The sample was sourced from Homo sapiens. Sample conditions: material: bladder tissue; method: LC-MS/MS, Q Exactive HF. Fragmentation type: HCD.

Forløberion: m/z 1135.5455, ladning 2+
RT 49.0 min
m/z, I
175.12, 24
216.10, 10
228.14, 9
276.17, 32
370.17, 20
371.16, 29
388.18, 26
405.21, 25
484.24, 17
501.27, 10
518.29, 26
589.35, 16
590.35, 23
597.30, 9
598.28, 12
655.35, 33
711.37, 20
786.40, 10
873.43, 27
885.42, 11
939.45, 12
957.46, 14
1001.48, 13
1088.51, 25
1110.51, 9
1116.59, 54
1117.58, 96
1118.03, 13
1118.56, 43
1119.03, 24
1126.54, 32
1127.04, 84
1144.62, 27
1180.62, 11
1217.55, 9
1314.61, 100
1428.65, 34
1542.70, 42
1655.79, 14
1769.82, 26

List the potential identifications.
1. QSTAINLNNPESQSMHLETR (0.99)

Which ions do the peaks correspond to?
y1 = 175.12, b2 = 216.10, internal IN = 228.14, y2 = 276.17, b4-H2O = 370.17, b4-NH3 = 371.16, b4 = 388.18, y3 = 405.21, b5-NH3 = 484.24, b5 = 501.27, y4 = 518.29, b6-H2O = 597.30, b6-NH3 = 598.28, y5 = 655.35, b7-NH3 = 711.37, y6 = 786.40, y7 = 873.43, y15(2+) = 885.42, b9-NH3 = 939.45, y8 = 1001.48, y9 = 1088.51, p-H2O(2+) = 1126.54, p-NH3(2+) = 1127.04, y10 = 1217.55, y11 = 1314.61, y12 = 1428.65, y13 = 1542.70, y14 = 1655.79, y15 = 1769.82

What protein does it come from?
Eukaryotic translation initiation factor 3 subunit A (EIF3A, Q14152), residues 214 to 233.

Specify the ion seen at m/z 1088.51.
m/z 1088.51, ion y9, the last 9 residues (SQSMHLETR), charge 1+.

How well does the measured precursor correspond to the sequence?
Theoretical m/z = 1135.5451, thus error = +0.3 ppm.

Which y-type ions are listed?
y1, y2, y3, y4, y5, y6, y7, y8, y9, y10, y11, y12, y13, y14 and y15.